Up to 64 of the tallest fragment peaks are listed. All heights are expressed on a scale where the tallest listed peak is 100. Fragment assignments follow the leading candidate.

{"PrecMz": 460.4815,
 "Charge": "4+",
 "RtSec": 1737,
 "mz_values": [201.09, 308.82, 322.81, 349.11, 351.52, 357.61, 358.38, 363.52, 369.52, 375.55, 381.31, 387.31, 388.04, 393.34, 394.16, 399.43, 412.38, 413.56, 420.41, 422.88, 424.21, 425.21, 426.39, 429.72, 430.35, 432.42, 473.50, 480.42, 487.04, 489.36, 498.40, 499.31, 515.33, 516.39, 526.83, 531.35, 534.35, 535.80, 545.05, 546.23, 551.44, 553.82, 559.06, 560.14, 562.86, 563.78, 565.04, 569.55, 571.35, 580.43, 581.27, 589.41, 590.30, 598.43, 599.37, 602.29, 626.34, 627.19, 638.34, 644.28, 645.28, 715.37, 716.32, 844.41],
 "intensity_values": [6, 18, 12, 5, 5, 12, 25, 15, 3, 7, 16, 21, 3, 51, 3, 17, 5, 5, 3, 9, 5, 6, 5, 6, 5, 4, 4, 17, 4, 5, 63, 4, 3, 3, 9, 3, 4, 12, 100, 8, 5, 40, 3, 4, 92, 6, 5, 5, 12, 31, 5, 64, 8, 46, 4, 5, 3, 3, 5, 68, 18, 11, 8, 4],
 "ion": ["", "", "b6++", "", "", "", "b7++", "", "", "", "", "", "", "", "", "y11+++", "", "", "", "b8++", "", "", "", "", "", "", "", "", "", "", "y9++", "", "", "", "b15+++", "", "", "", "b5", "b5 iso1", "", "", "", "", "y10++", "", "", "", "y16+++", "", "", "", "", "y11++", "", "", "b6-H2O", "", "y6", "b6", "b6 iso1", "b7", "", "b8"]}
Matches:
1) KTAEDVAETAK(+57.02)SSTTSR (prob. 75%)
Observed mass: 1837.897 Da

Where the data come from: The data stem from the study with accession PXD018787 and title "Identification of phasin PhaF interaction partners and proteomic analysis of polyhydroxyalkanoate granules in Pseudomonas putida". The sample analysed here came from Pseudomonas putida KT2440. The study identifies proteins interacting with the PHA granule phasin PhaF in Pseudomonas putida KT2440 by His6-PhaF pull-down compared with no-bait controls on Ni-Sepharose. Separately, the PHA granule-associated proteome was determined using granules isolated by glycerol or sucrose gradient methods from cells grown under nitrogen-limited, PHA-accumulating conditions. The peptides come from proteins digested with trypsin. The fragmentation method was CID, and the measurements were made on LTQ Orbitrap Velos. Expect fragment mass errors of up to 0.5 m/z.